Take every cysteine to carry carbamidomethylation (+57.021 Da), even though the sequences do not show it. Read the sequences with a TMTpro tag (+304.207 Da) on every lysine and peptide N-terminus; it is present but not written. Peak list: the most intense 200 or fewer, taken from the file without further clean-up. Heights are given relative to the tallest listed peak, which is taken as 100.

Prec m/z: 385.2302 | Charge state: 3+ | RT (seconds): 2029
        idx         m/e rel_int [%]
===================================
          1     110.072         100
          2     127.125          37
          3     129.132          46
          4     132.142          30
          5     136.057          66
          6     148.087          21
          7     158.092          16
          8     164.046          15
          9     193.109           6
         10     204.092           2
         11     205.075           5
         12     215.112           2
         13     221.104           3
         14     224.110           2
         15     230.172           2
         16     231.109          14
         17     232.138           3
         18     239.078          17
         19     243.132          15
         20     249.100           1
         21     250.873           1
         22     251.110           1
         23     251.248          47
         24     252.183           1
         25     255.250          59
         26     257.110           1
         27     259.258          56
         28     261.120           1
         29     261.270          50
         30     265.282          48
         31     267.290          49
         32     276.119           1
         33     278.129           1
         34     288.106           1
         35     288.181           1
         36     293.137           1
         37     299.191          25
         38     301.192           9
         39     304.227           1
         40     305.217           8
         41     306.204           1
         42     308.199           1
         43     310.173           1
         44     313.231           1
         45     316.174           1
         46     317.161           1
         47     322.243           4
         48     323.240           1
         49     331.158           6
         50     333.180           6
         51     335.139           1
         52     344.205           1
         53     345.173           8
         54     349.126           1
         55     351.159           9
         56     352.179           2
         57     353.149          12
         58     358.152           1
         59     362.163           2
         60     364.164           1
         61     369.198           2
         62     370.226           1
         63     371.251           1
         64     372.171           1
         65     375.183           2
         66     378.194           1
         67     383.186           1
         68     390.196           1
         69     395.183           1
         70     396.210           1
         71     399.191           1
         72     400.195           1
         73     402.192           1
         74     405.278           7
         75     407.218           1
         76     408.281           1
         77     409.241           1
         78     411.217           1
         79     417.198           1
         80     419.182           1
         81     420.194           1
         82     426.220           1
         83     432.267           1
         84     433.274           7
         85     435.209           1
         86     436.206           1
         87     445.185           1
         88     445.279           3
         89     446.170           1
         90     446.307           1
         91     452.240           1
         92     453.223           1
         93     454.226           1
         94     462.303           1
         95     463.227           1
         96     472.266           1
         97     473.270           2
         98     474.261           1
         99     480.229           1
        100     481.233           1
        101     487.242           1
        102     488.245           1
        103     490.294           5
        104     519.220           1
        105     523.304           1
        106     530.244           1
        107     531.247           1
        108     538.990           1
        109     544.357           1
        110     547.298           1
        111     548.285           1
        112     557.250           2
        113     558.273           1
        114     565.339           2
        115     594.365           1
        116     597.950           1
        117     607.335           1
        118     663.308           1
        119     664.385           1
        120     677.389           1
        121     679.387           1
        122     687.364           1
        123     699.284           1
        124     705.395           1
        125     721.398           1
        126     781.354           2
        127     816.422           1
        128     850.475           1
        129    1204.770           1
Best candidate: QGVLT[Dehydrated]HGR
Probability: 40%
Ions assigned: 110.07: Imm-H, 127.13: reporter, 129.13: reporter, 132.14: reporter, 158.09: y1-NH3, 215.11: y2-NH3, 232.14: y2, 352.18: y3-NH3, 369.20: y3, 405.28: a1, 433.27: b1, 435.21: y4-NH3, 452.24: y4, 462.30: a2, 473.27: b2-NH3, 490.29: b2, 548.29: y5-NH3, 664.39: y6, 721.40: y7

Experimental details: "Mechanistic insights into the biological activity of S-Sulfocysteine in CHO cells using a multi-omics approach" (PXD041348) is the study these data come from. Organism: Cricetulus griseus. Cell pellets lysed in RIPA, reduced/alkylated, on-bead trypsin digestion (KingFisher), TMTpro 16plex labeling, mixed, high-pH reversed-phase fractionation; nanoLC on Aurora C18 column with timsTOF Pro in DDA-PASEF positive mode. The proteins were cleaved with trypsin. For these measurements the instrument was timsTOF Pro.